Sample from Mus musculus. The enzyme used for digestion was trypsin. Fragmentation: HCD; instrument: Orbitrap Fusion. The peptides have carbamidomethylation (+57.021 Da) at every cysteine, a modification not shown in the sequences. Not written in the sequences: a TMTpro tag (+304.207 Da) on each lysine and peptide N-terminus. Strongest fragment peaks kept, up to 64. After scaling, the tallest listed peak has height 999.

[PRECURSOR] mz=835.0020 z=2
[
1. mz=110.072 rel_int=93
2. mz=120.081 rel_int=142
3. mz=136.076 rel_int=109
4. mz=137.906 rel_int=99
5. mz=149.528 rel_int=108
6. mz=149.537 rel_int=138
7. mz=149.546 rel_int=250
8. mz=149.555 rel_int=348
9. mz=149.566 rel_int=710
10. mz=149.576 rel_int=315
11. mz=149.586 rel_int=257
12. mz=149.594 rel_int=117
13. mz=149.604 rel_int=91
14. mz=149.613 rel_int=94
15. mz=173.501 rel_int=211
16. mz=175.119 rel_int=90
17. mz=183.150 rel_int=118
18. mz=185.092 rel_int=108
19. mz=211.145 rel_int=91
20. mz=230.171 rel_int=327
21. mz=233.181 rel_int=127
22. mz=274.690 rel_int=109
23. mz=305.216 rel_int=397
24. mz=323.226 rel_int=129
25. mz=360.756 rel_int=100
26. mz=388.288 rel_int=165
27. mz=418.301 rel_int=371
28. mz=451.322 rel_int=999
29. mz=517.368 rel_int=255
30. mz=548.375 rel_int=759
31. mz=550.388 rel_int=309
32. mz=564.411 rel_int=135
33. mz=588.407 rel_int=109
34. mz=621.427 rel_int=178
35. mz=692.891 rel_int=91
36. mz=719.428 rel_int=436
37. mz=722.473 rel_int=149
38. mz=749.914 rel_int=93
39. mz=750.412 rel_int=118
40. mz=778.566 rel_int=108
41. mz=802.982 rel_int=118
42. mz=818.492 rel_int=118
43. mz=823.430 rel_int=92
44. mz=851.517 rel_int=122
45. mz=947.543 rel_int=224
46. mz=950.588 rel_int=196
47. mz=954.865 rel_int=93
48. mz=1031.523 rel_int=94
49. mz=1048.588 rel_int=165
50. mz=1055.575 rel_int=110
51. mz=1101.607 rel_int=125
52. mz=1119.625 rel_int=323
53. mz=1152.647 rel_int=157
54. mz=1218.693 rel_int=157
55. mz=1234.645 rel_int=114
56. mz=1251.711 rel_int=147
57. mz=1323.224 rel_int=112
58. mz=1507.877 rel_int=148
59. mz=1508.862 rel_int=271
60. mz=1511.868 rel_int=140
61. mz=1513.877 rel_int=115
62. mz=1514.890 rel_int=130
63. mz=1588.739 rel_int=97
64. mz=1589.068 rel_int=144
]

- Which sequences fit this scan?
  LVSDVQ(+0.98)TAVK
Chance of being right: 99%

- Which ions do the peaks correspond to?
  451.322 is y1; 550.388 is y2; 621.427 is y3; 722.473 is y4; 851.517 is y5; 950.588 is y6; 1152.647 is y8; 1251.711 is y9; 418.301 is b1; 517.368 is b2; 719.428 is b4; 818.492 is b5; 947.543 is b6; 1048.588 is b7; 1119.625 is b8; 1218.693 is b9; 1101.607 is b8-H2O; 305.216 is cleaved tag

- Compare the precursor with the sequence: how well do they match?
  Calc. m/z 835.0050, error -3.6 ppm.

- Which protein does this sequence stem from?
  Prosaposin (Psap, Q61207), residues 203 to 212.

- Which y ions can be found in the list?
  y1, y2, y3, y4, y5, y6, y8 and y9.

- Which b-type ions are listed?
  b1, b2, b4, b5, b6, b7, b8 and b9.